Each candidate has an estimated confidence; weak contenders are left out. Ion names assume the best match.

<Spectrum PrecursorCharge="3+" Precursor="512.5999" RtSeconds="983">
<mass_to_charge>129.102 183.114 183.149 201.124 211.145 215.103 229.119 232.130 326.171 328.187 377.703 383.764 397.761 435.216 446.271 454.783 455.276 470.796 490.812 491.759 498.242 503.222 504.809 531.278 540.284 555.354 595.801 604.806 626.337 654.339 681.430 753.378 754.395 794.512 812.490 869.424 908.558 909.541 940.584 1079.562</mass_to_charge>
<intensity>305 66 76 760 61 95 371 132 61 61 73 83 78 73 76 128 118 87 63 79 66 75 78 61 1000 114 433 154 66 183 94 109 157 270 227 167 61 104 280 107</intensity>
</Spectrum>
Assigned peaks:
* 498.242 = y4
* 626.337 = y5 +K
* 754.395 = y7 +GA
* 377.703 = y7++
* 869.424 = y8 +N(+0.98)
* 435.216 = y8++
* 491.759 = y9++ +L
* 1079.562 = y10 +P
* 540.284 = y10++
* 604.806 = y11++ +E
* 654.339 = y12++ +V
* 229.119 = b2 +DL
* 328.187 = b3 +V
* 531.278 = y10-H2O++
* 595.801 = y11-H2O++
* 201.124 = a2
* 183.149 = internal-PL-CO
* 211.145 = internal-PL
* 326.171 = internal-VEP
Peptide call: DLVEPLN(+0.98)GAKEGHR
Probability: 0.99
Chemical formula: C65H106N20O23 | Cleavages seen: 8 of 13 | Protein match: Methyl-coenzyme M reductase subunit gamma (mcrG, Q6LWZ6) | Protein positions: 71-84 | Taxon: Methanococcus maripaludis | Precursor neutral mass: 1534.778 Da | Order not shown by the fragments: D1-L2, G8-A9, E11-R14

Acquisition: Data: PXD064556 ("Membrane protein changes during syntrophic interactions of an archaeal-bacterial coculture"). Species listed for the study: Nitratidesulfovibrio vulgaris str. Hildenborough and Methanococcus maripaludis S2. Recorded for this sample: treatment: monoculture; material: whole cells; medium: CCMA medium, anaerobic, 37 °C; time: stationary phase. For digestion, trypsin was used. Instrument: Orbitrap Exploris 480, HCD.